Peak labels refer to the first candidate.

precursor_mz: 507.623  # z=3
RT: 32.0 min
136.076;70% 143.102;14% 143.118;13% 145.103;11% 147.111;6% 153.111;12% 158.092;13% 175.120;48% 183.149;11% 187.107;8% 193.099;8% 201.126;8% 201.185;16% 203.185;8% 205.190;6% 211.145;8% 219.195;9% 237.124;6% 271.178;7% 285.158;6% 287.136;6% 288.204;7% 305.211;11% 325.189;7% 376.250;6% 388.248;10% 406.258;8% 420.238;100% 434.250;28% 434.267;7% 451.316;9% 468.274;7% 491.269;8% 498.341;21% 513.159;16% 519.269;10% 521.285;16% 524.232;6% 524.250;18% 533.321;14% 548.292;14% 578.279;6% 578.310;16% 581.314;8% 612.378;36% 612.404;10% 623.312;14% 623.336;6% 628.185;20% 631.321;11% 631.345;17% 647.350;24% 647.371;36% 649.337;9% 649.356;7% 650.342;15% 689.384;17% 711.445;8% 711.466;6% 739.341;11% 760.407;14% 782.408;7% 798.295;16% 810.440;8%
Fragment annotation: b1 (420.238), imm Y (136.076), y1 (175.120), b3 (647.371), y5 (612.378), y4 (498.341), b2 (533.321), y1-NH3 (158.092), intact tag (305.211), b4 (810.440), y6 (711.445), int(NPI) (325.189), y2 (288.204), y2-NH3 (271.178)
Putative IDs:
  [iTRAQ8plex]-DINYVNPIIR, probable, 90%
Modified residues: an iTRAQ 8-plex tag on the N-terminus; Intensity explained: 41%; Protein match: Complement C5 (C5, A0ABI7X0N2); Measured neutral mass: 1519.847 Da; Order not shown by the fragments: P7-I8

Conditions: Species: Felis catus. Sample conditions: time: 7 days post-infection. Enzyme: trypsin. These spectra were measured on TripleTOF 5600.